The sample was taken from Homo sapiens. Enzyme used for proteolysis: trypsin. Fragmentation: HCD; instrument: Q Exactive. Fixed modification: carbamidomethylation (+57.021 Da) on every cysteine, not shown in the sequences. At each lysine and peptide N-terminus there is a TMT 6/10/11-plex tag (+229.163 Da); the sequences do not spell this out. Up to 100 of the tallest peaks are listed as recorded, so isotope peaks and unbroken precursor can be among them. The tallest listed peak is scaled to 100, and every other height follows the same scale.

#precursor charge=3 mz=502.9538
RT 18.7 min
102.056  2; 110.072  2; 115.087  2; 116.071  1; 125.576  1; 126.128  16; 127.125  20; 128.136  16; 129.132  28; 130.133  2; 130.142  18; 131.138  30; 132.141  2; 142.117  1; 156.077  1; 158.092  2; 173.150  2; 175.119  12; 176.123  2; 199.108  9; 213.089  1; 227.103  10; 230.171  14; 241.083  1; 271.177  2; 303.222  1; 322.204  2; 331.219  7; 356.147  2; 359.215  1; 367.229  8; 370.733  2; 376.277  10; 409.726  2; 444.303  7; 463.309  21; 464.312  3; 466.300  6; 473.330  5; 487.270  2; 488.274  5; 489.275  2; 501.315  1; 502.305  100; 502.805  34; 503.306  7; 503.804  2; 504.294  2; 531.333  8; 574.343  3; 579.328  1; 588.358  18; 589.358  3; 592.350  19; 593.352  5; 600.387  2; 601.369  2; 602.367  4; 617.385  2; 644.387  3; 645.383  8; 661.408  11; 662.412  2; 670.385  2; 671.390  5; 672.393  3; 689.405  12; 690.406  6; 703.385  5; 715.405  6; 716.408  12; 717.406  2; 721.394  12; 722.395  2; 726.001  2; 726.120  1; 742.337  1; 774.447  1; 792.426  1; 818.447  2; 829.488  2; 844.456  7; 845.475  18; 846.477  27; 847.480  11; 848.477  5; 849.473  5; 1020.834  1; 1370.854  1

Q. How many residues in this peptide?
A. Length: 10 residues.

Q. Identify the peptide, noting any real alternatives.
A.
1. TLSGTPEESK - very strong

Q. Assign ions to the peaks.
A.
m/z 102.056: immonium E
m/z 126.128: reporter
m/z 127.125: reporter
m/z 128.136: reporter
m/z 129.132: reporter
m/z 130.133: reporter
m/z 130.142: reporter
m/z 131.138: reporter
m/z 132.141: reporter iso1
m/z 230.171: cleaved tag
m/z 303.222: a1
m/z 331.219: b1
m/z 356.147: internal PEE
m/z 376.277: y1
m/z 409.726: y5^2
m/z 444.303: b2
m/z 463.309: y2
m/z 464.312: y2 iso1
m/z 531.333: b3
m/z 574.343: y3-H2O
m/z 588.358: b4
m/z 589.358: b4 iso1
m/z 592.350: y3
m/z 593.352: y3 iso1
m/z 661.408: a5
m/z 662.412: a5 iso1
m/z 671.390: b5-H2O
m/z 672.393: b5-H2O iso1
m/z 689.405: b5
m/z 690.406: b5 iso1
m/z 703.385: y4-H2O
m/z 721.394: y4
m/z 722.395: y4 iso1
m/z 818.447: y5

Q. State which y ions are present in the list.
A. y1, y2, y3, y4 and y5.

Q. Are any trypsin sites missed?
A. There are none.